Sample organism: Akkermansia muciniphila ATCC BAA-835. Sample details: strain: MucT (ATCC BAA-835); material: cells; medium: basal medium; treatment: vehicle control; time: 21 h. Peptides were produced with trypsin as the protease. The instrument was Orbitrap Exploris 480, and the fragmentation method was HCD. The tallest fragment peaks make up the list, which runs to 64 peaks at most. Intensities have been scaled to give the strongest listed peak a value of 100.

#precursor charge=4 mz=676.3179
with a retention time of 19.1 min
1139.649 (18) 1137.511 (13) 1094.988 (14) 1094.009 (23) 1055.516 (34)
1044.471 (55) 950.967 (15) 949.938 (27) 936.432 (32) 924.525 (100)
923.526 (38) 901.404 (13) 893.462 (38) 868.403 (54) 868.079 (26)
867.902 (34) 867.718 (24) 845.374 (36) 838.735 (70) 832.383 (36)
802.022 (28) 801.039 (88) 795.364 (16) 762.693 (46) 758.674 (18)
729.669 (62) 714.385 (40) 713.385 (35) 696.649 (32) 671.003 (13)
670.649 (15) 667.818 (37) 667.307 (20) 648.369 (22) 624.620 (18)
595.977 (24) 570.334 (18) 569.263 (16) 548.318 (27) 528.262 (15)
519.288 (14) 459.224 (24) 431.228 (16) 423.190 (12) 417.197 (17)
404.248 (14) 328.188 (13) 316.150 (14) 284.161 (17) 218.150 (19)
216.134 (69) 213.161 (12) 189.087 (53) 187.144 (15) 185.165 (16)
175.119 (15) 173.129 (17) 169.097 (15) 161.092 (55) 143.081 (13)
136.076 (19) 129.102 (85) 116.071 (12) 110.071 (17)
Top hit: TSLDVVSEHAAEEESARQEDSERK (prob. 0.90)
Modified residues: none
Theoretical neutral mass: 2701.2427 Da
Mass error: -0.1 ppm
Intensity explained: 47%
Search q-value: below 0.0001
Precursor neutral mass: 2701.242 Da
Marked peaks: 519.288 (y4) | 667.818 (y11^2) | 832.383 (y14^2) | 867.902 (y15^2) | 936.432 (y16^2) | 624.620 (y16^3) | 1044.471 (y18^2) | 696.649 (y18^3) | 1094.009 (y19^2) | 729.669 (y19^3) | 762.693 (y20^3) | 801.039 (y21^3) | 838.735 (y22^3) | 189.087 (b2) | 417.197 (b4) | 129.102 (y1-H2O) | 284.161 (b3-H2O) | 161.092 (a2) | 316.150 (SLD internal) | 328.188 (LDV internal) | 110.071 (immonium H) | 868.403 (y15^2+i)